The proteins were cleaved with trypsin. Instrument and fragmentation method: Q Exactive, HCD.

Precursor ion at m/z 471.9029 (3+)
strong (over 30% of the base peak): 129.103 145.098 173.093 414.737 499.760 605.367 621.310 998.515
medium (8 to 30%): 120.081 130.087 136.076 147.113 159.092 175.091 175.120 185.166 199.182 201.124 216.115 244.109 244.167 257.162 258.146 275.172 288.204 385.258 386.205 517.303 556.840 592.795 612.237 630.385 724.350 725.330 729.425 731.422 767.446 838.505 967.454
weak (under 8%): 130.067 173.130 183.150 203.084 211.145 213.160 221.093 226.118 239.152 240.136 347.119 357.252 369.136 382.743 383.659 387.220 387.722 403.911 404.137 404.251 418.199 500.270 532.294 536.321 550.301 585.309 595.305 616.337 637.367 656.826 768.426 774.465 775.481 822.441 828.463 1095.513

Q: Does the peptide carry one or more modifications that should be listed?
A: Yes, report carbamidomethylation on C5.

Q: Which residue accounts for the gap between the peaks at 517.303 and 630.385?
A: Gap of 113.082 observed, consistent with residue mass 113.084 for leucine or isoleucine (L/I).

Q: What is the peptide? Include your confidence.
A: TAGWC[Carbamidomethyl]AHILEQK, probability 0.99

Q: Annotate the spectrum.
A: 129.103 -> y1-H2O | 130.087 -> y1-NH3 | 145.098 -> a2 | 147.113 -> y1 | 159.092 -> immonium W | 173.093 -> b2 | 216.115 -> GW-CO internal | 244.109 -> GW internal | 257.162 -> y2-H2O | 258.146 -> y2-NH3 | 275.172 -> y2 | 347.119 -> WC[Carbamidomethyl] internal | 369.136 -> C[Carbamidomethyl]AH internal | 383.659 -> b7-H2O(2+) | 386.205 -> y3-H2O | 404.137 -> GWC[Carbamidomethyl] internal | 499.760 -> y8(2+) | 500.270 -> y4-NH3 | 517.303 -> y4 | 592.795 -> y9(2+) | 621.310 -> y10(2+) | 630.385 -> y5 | 656.826 -> y11(2+) | 767.446 -> y6 | 998.515 -> y8

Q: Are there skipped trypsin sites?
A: Count: 0.

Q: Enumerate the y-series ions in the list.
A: y1, y2, y4, y5, y6, y8, y9, y10 and y11.

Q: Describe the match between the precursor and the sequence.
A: Referenced to the computed m/z of 471.9030, the error is -0.1 ppm.